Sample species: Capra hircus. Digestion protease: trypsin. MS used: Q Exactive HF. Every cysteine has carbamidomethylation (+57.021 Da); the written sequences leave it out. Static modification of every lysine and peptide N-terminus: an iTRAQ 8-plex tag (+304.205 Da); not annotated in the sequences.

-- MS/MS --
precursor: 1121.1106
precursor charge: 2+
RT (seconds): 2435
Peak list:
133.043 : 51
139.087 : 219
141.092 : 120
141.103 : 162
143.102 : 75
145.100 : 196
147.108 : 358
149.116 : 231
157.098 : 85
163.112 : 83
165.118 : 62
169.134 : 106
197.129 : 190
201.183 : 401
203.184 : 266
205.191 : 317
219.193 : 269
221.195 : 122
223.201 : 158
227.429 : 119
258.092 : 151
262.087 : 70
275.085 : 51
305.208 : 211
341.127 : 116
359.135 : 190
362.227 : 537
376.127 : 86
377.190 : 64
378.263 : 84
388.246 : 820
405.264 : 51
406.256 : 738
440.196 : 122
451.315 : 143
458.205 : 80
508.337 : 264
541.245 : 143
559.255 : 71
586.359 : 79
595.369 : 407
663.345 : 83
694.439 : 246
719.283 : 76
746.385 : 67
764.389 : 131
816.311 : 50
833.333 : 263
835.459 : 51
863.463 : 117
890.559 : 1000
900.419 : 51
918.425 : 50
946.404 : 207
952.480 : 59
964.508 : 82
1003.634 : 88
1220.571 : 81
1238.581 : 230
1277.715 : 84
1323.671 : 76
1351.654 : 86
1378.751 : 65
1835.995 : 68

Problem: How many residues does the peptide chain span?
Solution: Residues: 15.

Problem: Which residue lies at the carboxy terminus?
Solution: K (lysine).

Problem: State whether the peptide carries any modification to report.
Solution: Modifications to report: none.

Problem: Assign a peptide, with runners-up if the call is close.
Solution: TPCTVTCNIPVVSGK
Estimated confidence: 99%
Other candidates: none

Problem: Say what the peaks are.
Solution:
- 133.043: imm. C(cam)
- 341.127: int PCT-H2O
- 359.135: int PCT
- 376.127: int TCN
- 378.263: a1
- 406.256: b1
- 451.315: y1
- 458.205: int PCTV
- 508.337: y2
- 559.255: int PCTVT
- 595.369: y3
- 663.345: b3
- 694.439: y4
- 719.283: int PCTVTC
- 746.385: b4-H2O
- 764.389: b4
- 835.459: a5
- 863.463: b5
- 890.559: y6
- 964.508: b6
- 1003.634: y7
- 1220.571: b8-H2O
- 1238.581: b8
- 1277.715: y9
- 1323.671: a9
- 1351.654: b9
- 1378.751: y10
- 1835.995: y14

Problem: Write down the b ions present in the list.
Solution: b1, b3, b4, b5, b6, b8 and b9.

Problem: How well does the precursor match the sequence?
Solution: A theoretical m/z of 1121.1132 puts the error at -2.3 ppm.

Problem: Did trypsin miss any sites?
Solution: Count: 0.

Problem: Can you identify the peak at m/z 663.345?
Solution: m/z 663.345 corresponds to b3, i.e. the first 3 residues (TPC), charge 1+.